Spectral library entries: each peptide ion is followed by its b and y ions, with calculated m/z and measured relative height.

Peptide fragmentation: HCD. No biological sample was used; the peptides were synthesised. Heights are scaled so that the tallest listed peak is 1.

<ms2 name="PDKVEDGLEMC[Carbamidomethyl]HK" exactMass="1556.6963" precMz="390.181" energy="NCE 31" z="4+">
<mz>142.589 147.113 213.087 222.605 284.172 288.125 341.182 342.664 352.646 371.174 427.716 437.699 440.250 444.202 449.213 487.555 492.238 495.213 559.734 569.293 575.243 609.268 684.320 704.285 741.341 854.425 874.391 983.468 989.418</mz>
<ab>0.046 0.621 0.184 0.069 0.712 0.230 0.207 0.103 0.069 0.241 0.161 0.195 0.230 1.000 0.046 0.057 0.115 0.138 0.057 0.253 0.919 0.080 0.092 0.689 0.402 0.138 0.080 0.069 0.069</ab>
<assignment>"y2^2" "y1" "b2" "y3^2" "y2" "y4^2" "b3" "b6^2" "y5^2" "b7^2" "b8^2" "y7^2" "b4" "y3" "y11^3" "y12^3" "b9^2" "y8^2" "y9^2" "b5" "y4" "y10^2" "b6" "y5" "b7" "b8" "y7" "b9" "y8"</assignment>
</ms2>

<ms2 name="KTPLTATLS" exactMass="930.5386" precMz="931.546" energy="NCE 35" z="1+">
<mz>106.050 219.134 230.150 320.182 440.287 492.266 541.334 612.372 702.403 713.419 803.451 826.503</mz>
<ab>0.030 0.150 0.240 0.140 0.150 0.150 0.160 0.270 1.000 0.330 0.090 0.360</ab>
<assignment>"y1" "y2" "b2" "y3" "b4" "y5" "b5" "b6" "y7" "b7" "y8" "b8"</assignment>
</ms2>

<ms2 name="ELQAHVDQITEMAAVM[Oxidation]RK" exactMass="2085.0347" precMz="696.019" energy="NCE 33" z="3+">
<mz>147.113 243.134 303.214 310.681 411.720 461.225 517.767 526.765 549.318 568.291 579.289 620.355 647.336 678.357 691.392 793.384 822.432 822.913 858.432 921.442 922.461 951.475 1034.526 1052.523 1264.617</mz>
<ab>0.278 0.222 0.074 0.093 0.074 0.130 0.111 0.111 0.259 0.130 0.111 0.481 0.074 0.333 0.759 0.241 0.481 0.241 0.278 1.000 0.370 0.444 0.463 0.407 0.111</ab>
<assignment>"y1" "b2" "y2" "y5^2" "y7^2" "b8^2" "b9^2" "y9^2" "y4" "b10^2" "b5" "y5" "y11^2" "b6" "y6" "b7" "y7" "y14^2" "y15^2" "b8" "y16^2" "y8" "b9" "y9" "b11"</assignment>
</ms2>

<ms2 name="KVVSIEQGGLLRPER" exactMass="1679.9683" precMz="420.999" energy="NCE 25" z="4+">
<mz>175.119 279.161 327.239 328.703 335.703 342.533 392.245 401.214 414.271 420.756 449.267 513.296 527.355 577.817 656.398 677.875</mz>
<ab>0.050 0.020 0.050 0.020 0.080 0.010 0.040 0.050 0.220 0.140 1.000 0.860 0.320 0.280 0.090 0.010</ab>
<assignment>"y1" "y4^2" "b3" "b6^2" "y5^2" "y9^3" "y6^2" "y3" "b4" "y7^2" "y8^2" "y9^2" "b5" "y10^2" "b6" "y12^2"</assignment>
</ms2>

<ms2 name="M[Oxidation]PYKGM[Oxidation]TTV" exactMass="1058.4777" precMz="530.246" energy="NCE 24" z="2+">
<mz>118.086 219.134 245.095 320.182 408.159 421.183 456.728 467.217 471.707 524.238 536.254 652.333 740.311 815.397 841.358 912.450 942.406</mz>
<ab>0.163 0.337 0.140 0.070 0.186 0.140 0.058 0.081 1.000 0.035 0.058 0.116 0.151 0.256 0.279 0.209 0.140</ab>
<assignment>"y1" "y2" "b2" "y3" "b3" "b7^2" "y8^2" "y4" "b8^2" "y5" "b4" "y6" "b6" "y7" "b7" "y8" "b8"</assignment>
</ms2>

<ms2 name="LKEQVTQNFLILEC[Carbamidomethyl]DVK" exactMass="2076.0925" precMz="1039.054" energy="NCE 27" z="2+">
<mz>147.113 242.186 246.181 361.208 371.229 499.287 521.239 598.356 650.281 699.404 763.365 827.462 853.943 876.450 916.467 918.464 941.505 966.001 982.512 989.534 1088.573 1136.602 1201.658 1250.645 1314.742 1378.703 1427.826 1479.751 1556.868 1578.820 1706.878 1831.926 1835.921</mz>
<ab>0.080 0.270 0.450 0.120 0.210 0.150 0.500 0.530 0.510 0.180 1.000 0.240 0.060 0.410 0.190 0.090 0.140 0.110 0.240 0.330 0.190 0.210 0.250 0.370 0.460 0.230 0.170 0.600 0.100 0.160 0.070 0.060 0.050</ab>
<assignment>"y1" "b2" "y2" "y3" "b3" "b4" "y4" "b5" "y5" "b6" "y6" "b7" "y14^2" "y7" "b15^2" "y15^2" "b8" "b16^2" "y16^2" "y8" "b9" "y9" "b10" "y10" "b11" "y11" "b12" "y12" "b13" "y13" "y14" "b15" "y15"</assignment>
</ms2>